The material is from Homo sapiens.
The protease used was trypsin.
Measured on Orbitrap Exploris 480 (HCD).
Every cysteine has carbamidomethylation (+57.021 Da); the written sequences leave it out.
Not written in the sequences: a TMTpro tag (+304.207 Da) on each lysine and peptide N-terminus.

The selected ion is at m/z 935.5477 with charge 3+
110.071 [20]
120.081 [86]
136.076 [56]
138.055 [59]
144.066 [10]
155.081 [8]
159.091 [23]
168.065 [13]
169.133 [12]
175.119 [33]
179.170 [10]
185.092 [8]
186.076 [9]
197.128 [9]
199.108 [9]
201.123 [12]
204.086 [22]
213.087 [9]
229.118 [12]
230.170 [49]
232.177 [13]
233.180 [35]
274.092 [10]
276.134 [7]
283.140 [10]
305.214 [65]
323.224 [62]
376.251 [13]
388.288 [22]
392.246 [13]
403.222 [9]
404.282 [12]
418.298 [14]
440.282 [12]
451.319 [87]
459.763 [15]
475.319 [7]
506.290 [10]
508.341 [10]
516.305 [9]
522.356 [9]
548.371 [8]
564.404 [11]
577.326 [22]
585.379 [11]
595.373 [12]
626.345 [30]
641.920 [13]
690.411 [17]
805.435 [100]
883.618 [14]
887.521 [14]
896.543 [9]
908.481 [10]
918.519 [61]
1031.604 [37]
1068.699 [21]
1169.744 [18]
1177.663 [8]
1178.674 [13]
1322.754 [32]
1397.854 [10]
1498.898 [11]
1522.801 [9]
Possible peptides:
- SNALDIIFQTDLTGQKK	0.99
Modifications: only the fixed ones | Molecular formula: C107[13C]21H213N25[15N]6O37 | Monoisotopic mass: 2803.6265 Da | Error: -1.9 ppm | Bond coverage: 15 of 16 | Source protein: Complement C1s subcomponent (C1S, P09871) | Residues: 265-281 | Organism: Homo sapiens | Observed mass: 2803.621 Da
Marked peaks: {"120.081": "imm(F)", "201.123": "LD-CO internal", "229.118": "LD internal", "276.134": "FQ internal", "305.214": "cleaved tag", "392.246": "b1", "451.319": "y1", "506.290": "b2", "577.326": "b3", "585.379": "y5²⁺", "641.920": "y6²⁺", "690.411": "b4", "805.435": "b5", "883.618": "y2", "887.521": "y10²⁺", "918.519": "b6", "1031.604": "b7", "1068.699": "y4", "1169.744": "y5", "1177.663": "b16²⁺", "1178.674": "b8", "1397.854": "y7", "1498.898": "y8", "1522.801": "b11"}